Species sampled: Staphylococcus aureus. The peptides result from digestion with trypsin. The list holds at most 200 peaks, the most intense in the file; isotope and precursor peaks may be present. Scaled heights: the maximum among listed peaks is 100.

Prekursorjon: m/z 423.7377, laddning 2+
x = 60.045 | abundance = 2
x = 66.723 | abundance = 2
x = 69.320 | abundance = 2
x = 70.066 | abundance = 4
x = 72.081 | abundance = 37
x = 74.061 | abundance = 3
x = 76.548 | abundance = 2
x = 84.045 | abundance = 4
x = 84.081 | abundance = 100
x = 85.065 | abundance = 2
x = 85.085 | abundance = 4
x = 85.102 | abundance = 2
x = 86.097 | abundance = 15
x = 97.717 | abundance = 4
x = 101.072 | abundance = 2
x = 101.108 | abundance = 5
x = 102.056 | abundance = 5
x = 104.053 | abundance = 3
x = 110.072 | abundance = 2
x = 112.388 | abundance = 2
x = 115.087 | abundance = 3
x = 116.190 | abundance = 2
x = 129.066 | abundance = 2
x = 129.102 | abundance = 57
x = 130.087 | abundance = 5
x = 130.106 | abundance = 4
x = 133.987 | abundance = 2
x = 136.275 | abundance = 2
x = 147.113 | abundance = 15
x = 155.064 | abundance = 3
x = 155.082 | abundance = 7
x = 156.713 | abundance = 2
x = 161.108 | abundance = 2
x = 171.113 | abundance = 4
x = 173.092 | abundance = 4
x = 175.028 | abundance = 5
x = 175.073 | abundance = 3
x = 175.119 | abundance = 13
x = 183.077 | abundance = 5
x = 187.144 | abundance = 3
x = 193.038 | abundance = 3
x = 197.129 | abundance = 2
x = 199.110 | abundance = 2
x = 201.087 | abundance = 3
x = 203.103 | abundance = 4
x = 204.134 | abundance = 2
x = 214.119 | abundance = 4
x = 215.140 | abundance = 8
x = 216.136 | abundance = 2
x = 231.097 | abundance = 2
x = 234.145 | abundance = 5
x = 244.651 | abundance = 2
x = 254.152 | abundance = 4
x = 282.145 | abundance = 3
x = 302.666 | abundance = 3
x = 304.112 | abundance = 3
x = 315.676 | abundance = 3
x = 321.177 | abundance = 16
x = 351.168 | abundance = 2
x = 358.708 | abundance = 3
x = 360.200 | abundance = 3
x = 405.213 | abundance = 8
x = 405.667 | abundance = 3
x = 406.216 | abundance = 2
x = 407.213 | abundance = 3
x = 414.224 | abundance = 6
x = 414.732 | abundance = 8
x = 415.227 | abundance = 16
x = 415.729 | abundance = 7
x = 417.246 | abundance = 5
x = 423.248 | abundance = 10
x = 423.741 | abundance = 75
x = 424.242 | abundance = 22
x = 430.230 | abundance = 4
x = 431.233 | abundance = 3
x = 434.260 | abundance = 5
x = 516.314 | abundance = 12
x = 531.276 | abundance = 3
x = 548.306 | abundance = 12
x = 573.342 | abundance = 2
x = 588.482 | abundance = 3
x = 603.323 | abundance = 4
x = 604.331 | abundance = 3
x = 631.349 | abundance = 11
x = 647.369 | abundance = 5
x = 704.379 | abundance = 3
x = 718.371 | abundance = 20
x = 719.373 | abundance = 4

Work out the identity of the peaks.
imm. S = 60.045, imm. V = 72.081, imm. E-H2O = 84.045, imm. K-NH3 = 84.081, imm. K-NH3 isotope = 85.085, imm. L/I = 86.097, a1+ = 101.108, imm. E = 102.056, y1+ = 175.119, b2-NH3+ = 199.110, b2+ = 216.136, precursor-H2O++ = 414.732, precursor-NH3++ = 415.227, precursor-NH3++ isotope = 415.729, y3+ = 417.246, b4+ = 430.230, y4+ = 516.314, y6+ = 718.371, y6+ isotope = 719.373

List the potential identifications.
KSDVLER
Reliability: 0.99

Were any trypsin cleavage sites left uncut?
Uncut after K1; total 1.

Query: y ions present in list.
y1, y3, y4 and y6.

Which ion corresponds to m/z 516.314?
m/z: 516.314 | Ion: y4+ | Description: the last 4 residues (VLER), charge 1+